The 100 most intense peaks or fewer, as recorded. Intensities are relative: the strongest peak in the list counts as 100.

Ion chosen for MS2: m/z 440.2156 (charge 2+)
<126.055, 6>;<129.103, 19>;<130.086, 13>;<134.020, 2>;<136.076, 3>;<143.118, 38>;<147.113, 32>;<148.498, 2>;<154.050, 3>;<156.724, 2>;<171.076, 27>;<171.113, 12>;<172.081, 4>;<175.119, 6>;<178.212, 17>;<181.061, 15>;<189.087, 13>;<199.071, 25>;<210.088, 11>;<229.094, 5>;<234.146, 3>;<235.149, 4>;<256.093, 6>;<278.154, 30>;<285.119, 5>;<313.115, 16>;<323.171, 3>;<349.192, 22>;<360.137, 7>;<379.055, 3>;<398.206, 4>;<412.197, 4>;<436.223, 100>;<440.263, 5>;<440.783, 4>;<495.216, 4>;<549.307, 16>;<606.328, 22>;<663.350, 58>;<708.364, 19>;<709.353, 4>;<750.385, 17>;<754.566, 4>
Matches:
  ESGGLSAMK (confidence 0.99)
PTMs: none; Chemical formula: C35H62N10O14S; Precursor error: -0.1 ppm; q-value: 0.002; Observed mass: 878.417 Da; Order not shown by the fragments: none
Labelled peaks:
y1+	147.113
y2+	278.154
y3+	349.192
y4+	436.223
y5+	549.307
y6+	606.328
y7+	663.350
y8+	750.385
y1-H2O+	129.103
y1-NH3+	130.086
y7-H2O++	323.171
b2-H2O+	199.071
b3-H2O+	256.093
b4-H2O+	313.115
a2+	189.087
int. GL-CO	143.118
int. GL	171.113

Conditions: Species listed for the study: Spodoptera frugiperda and Trichoplusia ni. Recorded for this sample: strain: High Five; material: cells; extract: tryptic peptides, high pH reversed-phase prefractionated; method: MaxQuant Andromeda peak list, HCD FTMS. Protease for the digest: trypsin. Fragments with a clear isotope pattern were recalculated as singly charged ions.